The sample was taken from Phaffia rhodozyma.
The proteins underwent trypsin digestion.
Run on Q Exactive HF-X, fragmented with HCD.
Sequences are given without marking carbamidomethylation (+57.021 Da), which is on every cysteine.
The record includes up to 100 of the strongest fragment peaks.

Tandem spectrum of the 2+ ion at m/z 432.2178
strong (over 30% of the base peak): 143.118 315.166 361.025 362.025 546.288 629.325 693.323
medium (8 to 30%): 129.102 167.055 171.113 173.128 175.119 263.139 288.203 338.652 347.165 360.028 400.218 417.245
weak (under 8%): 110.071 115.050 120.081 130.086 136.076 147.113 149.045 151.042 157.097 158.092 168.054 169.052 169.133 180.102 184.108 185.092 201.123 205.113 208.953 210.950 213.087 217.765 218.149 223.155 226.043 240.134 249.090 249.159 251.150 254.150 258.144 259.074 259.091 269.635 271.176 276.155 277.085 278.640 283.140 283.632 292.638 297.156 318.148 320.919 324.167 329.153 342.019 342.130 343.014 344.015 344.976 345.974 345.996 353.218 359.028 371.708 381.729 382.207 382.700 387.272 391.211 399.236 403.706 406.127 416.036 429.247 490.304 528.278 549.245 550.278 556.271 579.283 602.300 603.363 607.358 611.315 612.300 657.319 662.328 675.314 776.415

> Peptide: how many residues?
Length: 7 residues.

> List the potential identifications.
GLM(ox)EELR 99%

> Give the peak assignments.
a2 143.118, y1-NH3 158.092, b2 171.113, y1 175.119, internal M(ox)E-CO 249.090, b3-CH4SO 254.150, internal M(ox)E-H2O 259.074, internal EE 259.091, y2-NH3 271.176, internal M(ox)E 277.085, y2 288.203, y5-CH4SO++ 315.166, b3 318.148, y5-NH3++ 338.652, y5++ 347.165, y6-CH4SO++ 371.708, y3-H2O 399.236, y3-NH3 400.218, y6++ 403.706, internal M(ox)EE 406.127, y3 417.245, y4-H2O 528.278, y4 546.288, y5-CH4SO 629.325, y5-H2O 675.314, y5 693.323

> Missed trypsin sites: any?
No, none.

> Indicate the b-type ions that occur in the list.
b2 and b3.